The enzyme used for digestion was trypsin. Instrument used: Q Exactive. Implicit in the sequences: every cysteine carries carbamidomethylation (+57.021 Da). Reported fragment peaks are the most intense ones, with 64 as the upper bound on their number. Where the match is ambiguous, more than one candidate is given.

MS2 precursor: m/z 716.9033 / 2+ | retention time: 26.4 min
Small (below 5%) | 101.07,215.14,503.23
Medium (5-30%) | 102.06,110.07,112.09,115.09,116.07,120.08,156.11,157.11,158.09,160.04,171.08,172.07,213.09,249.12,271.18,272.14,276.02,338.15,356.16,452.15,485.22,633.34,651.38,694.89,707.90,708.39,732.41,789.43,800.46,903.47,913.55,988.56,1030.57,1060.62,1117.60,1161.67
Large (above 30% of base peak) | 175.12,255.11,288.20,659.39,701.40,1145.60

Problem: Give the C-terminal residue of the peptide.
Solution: Arginine (R).

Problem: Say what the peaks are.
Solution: 288.20 y2; 175.12 y1; 659.39 y11^2+; 1145.60 b10; 255.11 b2-NH3; 701.40 y6; 800.46 y7; 1161.67 y10; 1117.60 a10; 913.55 y8; 356.16 b3-NH3; 1060.62 y9; 271.18 y2-NH3; 903.47 b8; 120.08 imm. F; 272.14 b2; 708.39 p-NH3^2+; 158.09 y1-NH3; 707.90 p-H2O^2+; 102.06 imm. E; 633.34 b5; 112.09 imm. R-NH3; 789.43 b7; 732.41 b6; 157.11 y1-H2O; 172.07 GN internal; 249.12 TF internal; 503.23 b4-NH3

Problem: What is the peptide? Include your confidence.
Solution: DRTFLVGNLEIR
Estimated confidence: high, 99%

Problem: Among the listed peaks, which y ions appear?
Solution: y1, y2, y6, y7, y8, y9, y10 and y11.

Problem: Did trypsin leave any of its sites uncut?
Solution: The sequence shows 1: after R2.